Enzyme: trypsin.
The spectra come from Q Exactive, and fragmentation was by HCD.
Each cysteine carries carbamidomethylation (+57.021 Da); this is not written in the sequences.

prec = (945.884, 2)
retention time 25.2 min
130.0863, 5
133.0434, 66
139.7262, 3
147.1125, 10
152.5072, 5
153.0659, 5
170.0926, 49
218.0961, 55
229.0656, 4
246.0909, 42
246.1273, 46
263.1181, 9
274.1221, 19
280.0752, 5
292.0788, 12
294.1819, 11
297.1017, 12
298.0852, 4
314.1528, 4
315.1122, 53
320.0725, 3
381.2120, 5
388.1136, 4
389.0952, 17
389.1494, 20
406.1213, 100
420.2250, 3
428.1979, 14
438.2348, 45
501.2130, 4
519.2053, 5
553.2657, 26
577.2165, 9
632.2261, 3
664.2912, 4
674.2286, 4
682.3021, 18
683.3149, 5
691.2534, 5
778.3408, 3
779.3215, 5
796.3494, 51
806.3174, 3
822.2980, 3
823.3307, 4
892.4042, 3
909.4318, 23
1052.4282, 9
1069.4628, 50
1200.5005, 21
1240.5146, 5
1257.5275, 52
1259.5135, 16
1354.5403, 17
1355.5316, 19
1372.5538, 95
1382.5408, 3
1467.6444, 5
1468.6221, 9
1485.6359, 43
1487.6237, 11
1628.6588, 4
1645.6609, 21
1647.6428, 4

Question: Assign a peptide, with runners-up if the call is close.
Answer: NMCLN[Deamidated]GMCINEDGSFK
Match probability: 0.99
Other possibilities: -

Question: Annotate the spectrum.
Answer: y1-NH3 (130.0863); imm C(cam) (133.0434); y1 (147.1125); a2 (218.0961); b2-NH3 (229.0656); b2 (246.0909); internal CL-CO (246.1273); internal CL (274.1221); internal MC (292.0788); y2 (294.1819); y3 (381.2120); b3-H2O (388.1136); b3-NH3 (389.0952); internal CLN[Deamidated] (389.1494); b3 (406.1213); y4-H2O (420.2250); y4 (438.2348); b4 (519.2053); y5 (553.2657); y6-H2O (664.2912); b6-NH3 (674.2286); y6 (682.3021); b6 (691.2534); y7-H2O (778.3408); y7-NH3 (779.3215); y7 (796.3494); b7 (822.2980); y14^2 (823.3307); y8-NH3 (892.4042); y8 (909.4318); y9-NH3 (1052.4282); y9 (1069.4628); y10 (1200.5005); y11 (1257.5275); y12-H2O (1354.5403); y12-NH3 (1355.5316); y12 (1372.5538); y13-NH3 (1468.6221); y13 (1485.6359); y14-NH3 (1628.6588); y14 (1645.6609)

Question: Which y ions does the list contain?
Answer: y1, y2, y3, y4, y5, y6, y7, y8, y9, y10, y11, y12, y13 and y14.

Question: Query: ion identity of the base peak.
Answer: The signal at m/z 406.1213 corresponds to b3, namely the first 3 residues (NMC), charge 1+.

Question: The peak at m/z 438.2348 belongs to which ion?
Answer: The peak at m/z 438.2348 is the ion y4, which here means the last 4 residues (GSFK), charge 1+.

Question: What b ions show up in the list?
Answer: b2, b3, b4, b6 and b7.